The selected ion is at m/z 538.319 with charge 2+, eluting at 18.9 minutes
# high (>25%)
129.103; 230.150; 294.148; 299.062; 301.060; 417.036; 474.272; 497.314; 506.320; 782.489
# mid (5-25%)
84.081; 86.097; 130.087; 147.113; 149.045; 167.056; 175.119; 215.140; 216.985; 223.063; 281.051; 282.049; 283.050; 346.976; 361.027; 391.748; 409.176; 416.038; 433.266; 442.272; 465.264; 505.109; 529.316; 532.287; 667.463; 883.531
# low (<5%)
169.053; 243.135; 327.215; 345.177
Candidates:
  LGRLVKDM(+15.99)K (firm)
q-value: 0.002
Order not fixed by the main ion series: L1-R3, L4-K6
Identified fragments:
147.113 y1 +K
294.148 y2 +M(+15.99)
409.176 y3 +D
327.215 b3 +LGR
667.463 b6 +LVK
782.489 b7 +D
391.748 b7^2+
465.264 b8^2+ +M(+15.99)
129.103 y1-18
130.087 y1-17
230.150 y2-64
345.177 y3-64
506.320 precursor-64^2+
529.316 precursor-18^2+
84.081 Imm-K-17
86.097 Imm-L/I

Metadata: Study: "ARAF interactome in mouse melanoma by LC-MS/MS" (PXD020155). The analysed material came from Mus musculus. The sample: strain: NRAS-mutated mouse melanoma cells; material: cultured melanoma cells; medium: HAM F-12 with 10% fetal bovine serum; extract: anti-ARAF immunoprecipitation, on-bead tryptic digest. The proteins had been digested by trypsin. The spectra come from Q Exactive HF-X, and fragmentation was by HCD.